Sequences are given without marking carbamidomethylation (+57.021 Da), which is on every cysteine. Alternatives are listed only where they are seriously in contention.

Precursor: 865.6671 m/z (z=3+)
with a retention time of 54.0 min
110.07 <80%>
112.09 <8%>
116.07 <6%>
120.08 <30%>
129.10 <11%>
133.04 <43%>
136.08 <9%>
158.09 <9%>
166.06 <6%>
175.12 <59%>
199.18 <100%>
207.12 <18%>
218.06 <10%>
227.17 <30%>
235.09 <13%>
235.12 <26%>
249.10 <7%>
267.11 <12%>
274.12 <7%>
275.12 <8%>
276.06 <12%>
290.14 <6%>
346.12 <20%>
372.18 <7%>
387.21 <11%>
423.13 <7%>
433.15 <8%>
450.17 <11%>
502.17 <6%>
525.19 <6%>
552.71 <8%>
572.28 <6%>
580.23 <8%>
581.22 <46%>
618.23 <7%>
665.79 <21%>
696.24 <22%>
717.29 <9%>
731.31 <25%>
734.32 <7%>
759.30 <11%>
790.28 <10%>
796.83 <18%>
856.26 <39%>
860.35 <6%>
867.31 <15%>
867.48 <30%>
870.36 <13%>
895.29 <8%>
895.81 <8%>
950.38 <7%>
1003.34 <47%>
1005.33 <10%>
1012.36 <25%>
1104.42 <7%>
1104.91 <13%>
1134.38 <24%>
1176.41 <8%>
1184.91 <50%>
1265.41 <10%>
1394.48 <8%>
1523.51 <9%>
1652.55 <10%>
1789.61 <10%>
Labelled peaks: 175.12: y1, 290.14: y2, 450.17: y3, 581.22: y4, 696.24: y5, 856.26: y6, 1003.34: y7, 502.17: y7²⁺, 1134.38: y8, 1265.41: y9, 1523.51: y11, 1652.55: y12, 1789.61: y13, 1012.36: y15²⁺, 1104.91: y17²⁺, 1184.91: y18²⁺, 790.28: y18³⁺, 227.17: b2, 387.21: b3, 572.28: b5, 665.79: b11²⁺, 731.31: b12²⁺, 796.83: b13²⁺, 870.36: b14²⁺, 950.38: b15²⁺, 158.09: y1-NH3, 433.15: y3-NH3, 1176.41: y18-NH3²⁺, 199.18: a2, 207.12: int PH-CO, 218.06: int CG, 235.12: int PH, 249.10: int HE-H2O, 267.11: int HE, 274.12: int IC, 275.12: int HH, 276.06: int CD, 346.12: int CGQ, 372.18: int PHH, 423.13: int FCD, 525.19: int HEEE, 759.30: int PHHEEE, 110.07: imm(H), 112.09: imm(R-NH3), 120.08: imm(F), 133.04: imm(C(cam))
Peptide: IICGQPHHEEEMMFCDMCDR
Match confidence: confident
Modifications: only the fixed ones; Precursor error: -5.6 ppm; Matched intensity: 85%; Backbone bonds with an ion: 15 of 19; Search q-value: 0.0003; Peptide ends: one end was not made by the enzyme; Order taken from the database: G4-Q5, P6-H7

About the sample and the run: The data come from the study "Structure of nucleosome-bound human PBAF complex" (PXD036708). Organism(s): Homo sapiens. The enzyme used for digestion was trypsin. The instrument was Q Exactive, and the fragmentation method was HCD.